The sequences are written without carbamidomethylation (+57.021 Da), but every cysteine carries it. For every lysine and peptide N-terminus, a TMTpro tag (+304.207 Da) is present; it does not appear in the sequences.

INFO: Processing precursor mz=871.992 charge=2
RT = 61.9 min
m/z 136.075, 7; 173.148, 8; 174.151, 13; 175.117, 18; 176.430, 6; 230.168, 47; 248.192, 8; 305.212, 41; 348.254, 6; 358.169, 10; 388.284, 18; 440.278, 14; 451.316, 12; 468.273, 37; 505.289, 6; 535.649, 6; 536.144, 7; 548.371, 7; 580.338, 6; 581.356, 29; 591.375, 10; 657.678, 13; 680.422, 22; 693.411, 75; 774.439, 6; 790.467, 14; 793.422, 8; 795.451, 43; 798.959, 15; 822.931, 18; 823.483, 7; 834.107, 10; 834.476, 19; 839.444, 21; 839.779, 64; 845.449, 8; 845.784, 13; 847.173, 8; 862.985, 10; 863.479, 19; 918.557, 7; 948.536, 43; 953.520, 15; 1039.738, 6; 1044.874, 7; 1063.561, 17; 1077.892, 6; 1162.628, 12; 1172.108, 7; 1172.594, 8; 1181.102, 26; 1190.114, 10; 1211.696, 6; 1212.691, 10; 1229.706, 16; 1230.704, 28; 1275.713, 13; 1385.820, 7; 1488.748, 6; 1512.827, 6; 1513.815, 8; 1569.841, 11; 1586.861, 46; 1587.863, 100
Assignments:
imm(Y): 136.075
cleaved tag: 305.212
y4: 358.169
a1: 440.278
b1: 468.273
b2: 581.356
internal-GTK: 591.375
b3: 680.422
b7 2+: 693.411
y5: 790.467
b4: 795.451
b9 2+: 798.959
b10 2+: 834.476
precursor-H2O 2+: 862.985
precursor-NH3 2+: 863.479
y7: 948.536
b6: 953.520
y8: 1063.561
y9: 1162.628
y10: 1275.713
b7: 1385.820
Interpretation: YLVDGTKPNAG
Posterior probability: 99%
Next best: n/a
Elemental formula: C66[13C]14H129N15[15N]4O23
Protein match: Protein AATF (AATF, Q9NY61)
Residues: 305-315
Taxon: Homo sapiens
Measured neutral mass: 1741.969 Da
Peptide ends: one end was not made by the enzyme
Stretches of unproven order: G5-T6, P8-N9

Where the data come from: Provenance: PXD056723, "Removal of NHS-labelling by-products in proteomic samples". Species in the dataset: Homo sapiens and Bos taurus. The sample: strain: Expi293; material: cell line tryptic peptides; treatment: pooled quench conditions; extract: phosphopeptide enriched (Zr IMAC); pooled channels: Tris, hydroxylamine, methylamine quench. The digest was prepared with trypsin. Spectra from Orbitrap Ascend, fragmentation method HCD.